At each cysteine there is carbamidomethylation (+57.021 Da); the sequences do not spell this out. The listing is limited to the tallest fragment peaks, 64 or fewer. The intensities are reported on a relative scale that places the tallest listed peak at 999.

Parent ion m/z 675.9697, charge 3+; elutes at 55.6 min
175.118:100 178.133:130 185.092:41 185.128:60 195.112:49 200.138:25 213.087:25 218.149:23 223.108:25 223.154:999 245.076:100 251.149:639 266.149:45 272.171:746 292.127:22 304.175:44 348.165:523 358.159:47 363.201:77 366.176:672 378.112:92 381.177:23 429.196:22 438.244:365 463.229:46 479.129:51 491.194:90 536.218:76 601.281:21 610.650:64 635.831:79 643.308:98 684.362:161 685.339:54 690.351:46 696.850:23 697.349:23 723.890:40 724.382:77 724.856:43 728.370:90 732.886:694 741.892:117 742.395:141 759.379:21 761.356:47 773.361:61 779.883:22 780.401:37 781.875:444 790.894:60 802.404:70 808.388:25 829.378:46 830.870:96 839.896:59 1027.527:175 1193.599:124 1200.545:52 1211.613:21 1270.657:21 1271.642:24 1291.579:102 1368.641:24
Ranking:
1. HIDPPPAPVQDRS[+79.9663]PS[+79.9663]PR | very high, 99%
Elemental formula: C81H130N26O31P2
Error: +0.1 ppm
Explained intensity: 62%
Observed mass: 2024.887 Da
Stretches of unproven order: H1-I2, P5-A7, P8-S13, P14-S15
Labelled peaks:
175.118 100 y1
178.133 130 unassigned
185.092 41 int(DP-CO)
185.128 60 unassigned
195.112 49 int(PP)
200.138 25 unassigned
213.087 25 int(DP)
218.149 23 unassigned
223.108 25 unassigned
223.154 999 a2
245.076 100 unassigned
251.149 639 b2
266.149 45 int(PPA)
272.171 746 y2
292.127 22 unassigned
304.175 44 unassigned
348.165 523 b3-H2O
358.159 47 unassigned
363.201 77 int(PPPA)
366.176 672 b3
378.112 92 unassigned
381.177 23 y6-H3PO4^2
429.196 22 unassigned
438.244 365 y4-H3PO4
463.229 46 b4
479.129 51 unassigned
491.194 90 unassigned
536.218 76 y4
601.281 21 unassigned
610.650 64 unassigned
635.831 79 unassigned
643.308 98 precursor-H3PO4^3
684.362 161 unassigned
685.339 54 unassigned
690.351 46 unassigned
696.850 23 b13-H3PO4^2
697.349 23 b13-H3PO4^2+i
723.890 40 unassigned
724.382 77 unassigned
724.856 43 unassigned
728.370 90 b7
732.886 694 unassigned
741.892 117 unassigned
742.395 141 unassigned
759.379 21 unassigned
761.356 47 unassigned
773.361 61 unassigned
779.883 22 unassigned
780.401 37 unassigned
781.875 444 y14-H3PO4^2
790.894 60 unassigned
802.404 70 unassigned
808.388 25 unassigned
829.378 46 unassigned
830.870 96 y14^2
839.896 59 unassigned
1027.527 175 unassigned
1193.599 124 unassigned
1200.545 52 y10-H3PO4
1211.613 21 unassigned
1270.657 21 unassigned
1271.642 24 unassigned
1291.579 102 unassigned
1368.641 24 y12-H3PO4

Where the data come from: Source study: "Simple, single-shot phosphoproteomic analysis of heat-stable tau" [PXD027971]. Species listed for the study: Macaca mulatta and Rattus norvegicus. Sample conditions: material: dorsolateral prefrontal cortex; time: 7 years of age; age group: young; extract: heat-stable fraction, TiO2 phosphopeptide enrichment. Digestion protease: trypsin. Instrument of acquisition: Q Exactive.